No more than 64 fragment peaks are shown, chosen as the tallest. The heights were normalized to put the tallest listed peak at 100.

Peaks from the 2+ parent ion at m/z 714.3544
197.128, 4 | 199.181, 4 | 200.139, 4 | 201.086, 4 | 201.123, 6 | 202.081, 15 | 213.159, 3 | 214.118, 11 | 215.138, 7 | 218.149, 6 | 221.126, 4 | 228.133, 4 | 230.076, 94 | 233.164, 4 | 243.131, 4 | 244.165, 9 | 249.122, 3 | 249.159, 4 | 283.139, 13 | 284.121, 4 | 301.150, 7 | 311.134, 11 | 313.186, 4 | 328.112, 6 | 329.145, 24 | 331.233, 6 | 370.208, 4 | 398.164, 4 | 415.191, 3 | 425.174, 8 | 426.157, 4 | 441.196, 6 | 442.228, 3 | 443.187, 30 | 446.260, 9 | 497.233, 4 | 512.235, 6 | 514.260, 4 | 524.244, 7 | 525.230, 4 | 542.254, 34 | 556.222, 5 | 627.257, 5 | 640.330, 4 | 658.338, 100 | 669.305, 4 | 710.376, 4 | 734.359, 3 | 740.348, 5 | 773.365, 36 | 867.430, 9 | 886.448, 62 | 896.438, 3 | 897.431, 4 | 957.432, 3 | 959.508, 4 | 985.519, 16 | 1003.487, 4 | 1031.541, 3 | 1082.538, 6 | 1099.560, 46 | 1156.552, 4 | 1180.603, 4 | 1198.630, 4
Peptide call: D[Carbamidomethyl]GVNVLDPDDLAK
Reliability: about even
Alternative assignments: [Carbamidomethyl]-DGVNVLDPDDLAK, less likely
The fragments leave the site open.
Matched peaks under the best match: 658.338 y6; 230.076 b2; 886.448 y8; 1099.560 y10; 773.365 y7; 542.254 b5; 443.187 b4; 329.145 b3; 985.519 y9; 202.081 a2; 214.118 internal-VN; 311.134 b3-H2O; 446.260 y4; 425.174 b4-H2O; 524.244 b5-H2O; 301.150 a3; 331.233 y3; 1082.538 y10-NH3; 218.149 y2; 328.112 internal-DPD; 201.123 y2-NH3; 512.235 internal-PDDLA; 441.196 internal-LDPD; 640.330 y6-H2O; 1198.630 y11; 426.157 b4-NH3; 525.230 b5-NH3; 200.139 y2-H2O; 370.208 internal-GVNV; 313.186 internal-VNV; 514.260 a5; 442.228 internal-NVLD; 415.191 a4; 213.159 internal-VL

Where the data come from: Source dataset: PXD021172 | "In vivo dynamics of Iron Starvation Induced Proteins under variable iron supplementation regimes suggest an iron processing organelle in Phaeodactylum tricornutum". Source species: Phaeodactylum tricornutum. Conditions of this sample: material: cells. enzyme=trypsin. Recorded on Q Exactive Plus.